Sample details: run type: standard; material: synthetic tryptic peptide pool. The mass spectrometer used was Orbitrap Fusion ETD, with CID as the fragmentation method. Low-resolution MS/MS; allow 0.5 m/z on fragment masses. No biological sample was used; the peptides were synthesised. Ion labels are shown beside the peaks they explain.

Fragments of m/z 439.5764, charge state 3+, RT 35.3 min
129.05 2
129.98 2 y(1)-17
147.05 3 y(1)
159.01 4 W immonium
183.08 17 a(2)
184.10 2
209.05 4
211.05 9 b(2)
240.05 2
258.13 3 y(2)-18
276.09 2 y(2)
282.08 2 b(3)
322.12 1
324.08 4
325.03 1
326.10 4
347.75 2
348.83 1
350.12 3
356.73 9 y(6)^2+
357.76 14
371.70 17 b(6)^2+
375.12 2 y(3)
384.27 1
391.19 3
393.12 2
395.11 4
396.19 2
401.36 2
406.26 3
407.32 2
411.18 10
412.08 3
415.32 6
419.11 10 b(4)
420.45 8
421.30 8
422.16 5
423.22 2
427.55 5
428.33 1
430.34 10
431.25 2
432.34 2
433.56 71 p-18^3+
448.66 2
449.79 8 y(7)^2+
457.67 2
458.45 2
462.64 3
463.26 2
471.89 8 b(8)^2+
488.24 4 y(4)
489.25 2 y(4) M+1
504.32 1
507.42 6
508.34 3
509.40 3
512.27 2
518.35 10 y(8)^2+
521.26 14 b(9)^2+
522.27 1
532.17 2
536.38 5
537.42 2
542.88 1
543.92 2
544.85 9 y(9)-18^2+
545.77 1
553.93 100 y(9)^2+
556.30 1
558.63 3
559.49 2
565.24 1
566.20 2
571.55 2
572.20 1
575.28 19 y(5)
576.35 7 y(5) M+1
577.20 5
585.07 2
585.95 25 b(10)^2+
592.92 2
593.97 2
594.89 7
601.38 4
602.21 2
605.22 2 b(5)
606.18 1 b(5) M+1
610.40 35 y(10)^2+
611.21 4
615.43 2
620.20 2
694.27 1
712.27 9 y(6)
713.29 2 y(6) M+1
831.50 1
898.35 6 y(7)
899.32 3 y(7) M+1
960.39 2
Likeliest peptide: PIAHWHSLVEK
Match probability: 0.99
Competing matches: none found
Share of listed intensity explained: 67% | Bond coverage: 10 of 10 | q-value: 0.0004 | Measured neutral mass: 1315.707 Da